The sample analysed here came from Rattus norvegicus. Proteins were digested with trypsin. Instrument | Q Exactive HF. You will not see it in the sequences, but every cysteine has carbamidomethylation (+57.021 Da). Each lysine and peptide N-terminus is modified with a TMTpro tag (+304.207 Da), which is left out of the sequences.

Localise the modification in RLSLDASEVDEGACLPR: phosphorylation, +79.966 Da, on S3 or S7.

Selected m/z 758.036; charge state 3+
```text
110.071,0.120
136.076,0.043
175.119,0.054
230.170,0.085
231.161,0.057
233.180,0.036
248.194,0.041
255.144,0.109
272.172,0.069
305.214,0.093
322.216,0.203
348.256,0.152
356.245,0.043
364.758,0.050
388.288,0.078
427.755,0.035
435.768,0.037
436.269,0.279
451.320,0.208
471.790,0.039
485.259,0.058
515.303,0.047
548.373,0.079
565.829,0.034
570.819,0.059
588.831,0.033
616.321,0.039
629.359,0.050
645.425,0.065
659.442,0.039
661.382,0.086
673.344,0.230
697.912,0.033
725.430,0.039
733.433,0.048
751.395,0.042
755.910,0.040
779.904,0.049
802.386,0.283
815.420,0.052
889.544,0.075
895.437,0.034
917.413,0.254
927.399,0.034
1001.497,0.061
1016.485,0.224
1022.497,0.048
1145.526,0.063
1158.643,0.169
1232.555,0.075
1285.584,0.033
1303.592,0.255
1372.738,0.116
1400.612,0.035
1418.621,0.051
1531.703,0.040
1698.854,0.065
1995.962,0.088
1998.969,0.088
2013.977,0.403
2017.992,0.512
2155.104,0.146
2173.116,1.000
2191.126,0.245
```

The evidence from b5^2+ at 485.259, y11 at 1232.555 and y12 at 1303.592 fits S3 and not S7. The modification sits at S3, so the peptide is RLS(ph)LDASEVDEGACLPR.

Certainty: 99%
Fragment matches:
175.119	y1
272.172	y2
616.321	y5
673.344	y6
802.386	y7
917.413	y8
1016.485	y9
1145.526	y10
1232.555	y11
1303.592	y12
1418.621	y13
1531.703	y14
231.161	b1^2+
485.259	b5^2+
255.144	y2-NH3
1285.584	y12-H2O
1400.612	y13-H2O
322.216	b3-H3PO4^2+
436.269	b5-H3PO4^2+
471.790	b6-H3PO4^2+
515.303	b7-H3PO4^2+
1158.643	b8-H3PO4
629.359	b9-H3PO4^2+
1372.738	b10-H3PO4
751.395	b11-H3PO4^2+
779.904	b12-H3PO4^2+
815.420	b13-H3PO4^2+
895.437	b14-H3PO4^2+
305.214	tag ion